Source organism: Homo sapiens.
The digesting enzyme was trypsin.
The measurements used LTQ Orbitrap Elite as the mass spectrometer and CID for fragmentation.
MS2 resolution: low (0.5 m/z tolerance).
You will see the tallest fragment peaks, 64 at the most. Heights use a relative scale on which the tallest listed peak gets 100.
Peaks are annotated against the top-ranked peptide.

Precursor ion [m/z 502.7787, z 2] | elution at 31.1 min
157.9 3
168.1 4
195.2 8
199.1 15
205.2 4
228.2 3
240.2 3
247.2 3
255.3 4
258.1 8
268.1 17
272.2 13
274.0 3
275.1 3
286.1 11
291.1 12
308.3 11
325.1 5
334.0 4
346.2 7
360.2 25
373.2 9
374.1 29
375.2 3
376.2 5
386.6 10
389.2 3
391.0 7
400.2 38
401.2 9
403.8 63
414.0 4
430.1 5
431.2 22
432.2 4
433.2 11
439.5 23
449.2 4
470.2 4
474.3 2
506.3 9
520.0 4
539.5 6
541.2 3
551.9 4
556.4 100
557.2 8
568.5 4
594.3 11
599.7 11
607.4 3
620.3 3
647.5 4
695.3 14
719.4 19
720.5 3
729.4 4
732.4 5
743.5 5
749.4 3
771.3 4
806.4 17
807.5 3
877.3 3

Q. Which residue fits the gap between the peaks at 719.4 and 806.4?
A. The spacing of 87.0 matches serine (S), whose residue mass is 87.0.

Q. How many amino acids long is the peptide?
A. It contains 9 residues.

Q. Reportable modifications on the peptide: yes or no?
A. Yes, namely formylation on the N-terminus.

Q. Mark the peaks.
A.
ion	m/z
y(2) +PR	272.2
y(3) +K	400.2
y(5) +GV	556.4
y(6) +Y	719.4
y(6)++	360.2
y(7) +S	806.4
y(7)++	403.8
y(8)++ +A	439.5
b(2) +(fo)-VA	199.1
b(3) +S	286.1
b(4) +Y	449.2
b(5) +G	506.3
b(3)-H2O	268.1
b(4)-H2O	431.2
a(3)	258.1
y(3) isotope	401.2
b(4)-H2O isotope	432.2
y(5) isotope	557.2
y(6) isotope	720.5
y(7) isotope	807.5

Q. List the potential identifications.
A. (fo)-VASYGVKPR
Certainty: very likely, 90%
Also possible: -

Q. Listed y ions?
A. y2, y3, y5, y6, y7 and y8.

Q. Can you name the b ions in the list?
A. b2, b3, b4 and b5.